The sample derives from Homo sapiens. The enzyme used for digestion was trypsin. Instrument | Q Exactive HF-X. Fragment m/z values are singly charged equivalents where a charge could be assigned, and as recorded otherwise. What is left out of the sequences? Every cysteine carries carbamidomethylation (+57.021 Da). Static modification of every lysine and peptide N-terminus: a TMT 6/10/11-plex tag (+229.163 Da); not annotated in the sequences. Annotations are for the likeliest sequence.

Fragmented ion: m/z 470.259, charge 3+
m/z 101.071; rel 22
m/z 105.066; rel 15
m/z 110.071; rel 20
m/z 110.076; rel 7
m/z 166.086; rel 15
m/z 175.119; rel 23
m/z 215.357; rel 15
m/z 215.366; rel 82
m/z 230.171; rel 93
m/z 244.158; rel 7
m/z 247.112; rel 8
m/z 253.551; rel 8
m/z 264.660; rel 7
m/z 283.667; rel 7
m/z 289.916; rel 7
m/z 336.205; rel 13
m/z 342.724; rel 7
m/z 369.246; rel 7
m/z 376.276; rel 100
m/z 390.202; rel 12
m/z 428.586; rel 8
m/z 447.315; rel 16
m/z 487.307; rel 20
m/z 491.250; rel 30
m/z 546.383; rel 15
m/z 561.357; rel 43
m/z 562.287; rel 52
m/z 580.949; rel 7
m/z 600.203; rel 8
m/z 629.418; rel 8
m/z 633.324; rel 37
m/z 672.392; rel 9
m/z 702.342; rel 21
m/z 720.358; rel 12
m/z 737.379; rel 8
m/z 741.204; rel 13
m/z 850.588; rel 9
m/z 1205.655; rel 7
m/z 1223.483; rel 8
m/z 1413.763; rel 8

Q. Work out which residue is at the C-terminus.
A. Lysine, i.e. K.

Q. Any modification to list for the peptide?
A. No modifications to list.

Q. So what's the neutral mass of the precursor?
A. Taking the proton mass 1.00728 off the m/z and then multiplying by 3 gives 1407.755 Da.

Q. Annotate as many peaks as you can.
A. 101.071: Imm-Q | 230.171: tag ion | 244.158: y2-NH3²⁺ | 376.276: y1 | 390.202: b1 | 487.307: y2-NH3 | 491.250: b2 | 561.357: y3 | 562.287: b3 | 633.324: b4 | 672.392: y4-NH3 | 702.342: b5-H2O | 720.358: b5

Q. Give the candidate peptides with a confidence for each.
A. CTAASQGQK, 0.99